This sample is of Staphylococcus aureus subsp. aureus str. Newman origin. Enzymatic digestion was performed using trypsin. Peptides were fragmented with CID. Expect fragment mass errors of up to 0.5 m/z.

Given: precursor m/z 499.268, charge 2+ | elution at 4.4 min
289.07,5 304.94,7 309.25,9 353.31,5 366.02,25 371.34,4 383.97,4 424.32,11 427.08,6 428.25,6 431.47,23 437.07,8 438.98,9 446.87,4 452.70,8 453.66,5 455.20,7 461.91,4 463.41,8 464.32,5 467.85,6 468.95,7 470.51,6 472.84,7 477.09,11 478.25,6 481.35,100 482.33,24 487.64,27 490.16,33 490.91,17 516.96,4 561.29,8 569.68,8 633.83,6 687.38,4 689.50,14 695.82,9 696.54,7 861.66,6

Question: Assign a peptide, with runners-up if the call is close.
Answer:
- K(+8.01)GDHQAPAR(+10.01) (confidence 95%)

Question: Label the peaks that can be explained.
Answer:
| m/z | ion |
|---|---|
| 309.25 | b3 |
| 353.31 | y3 |
| 424.32 | y4 |
| 431.47 | y8++ |
| 490.16 | precursor-H2O++ |
| 689.50 | y6 |
| 861.66 | y8 |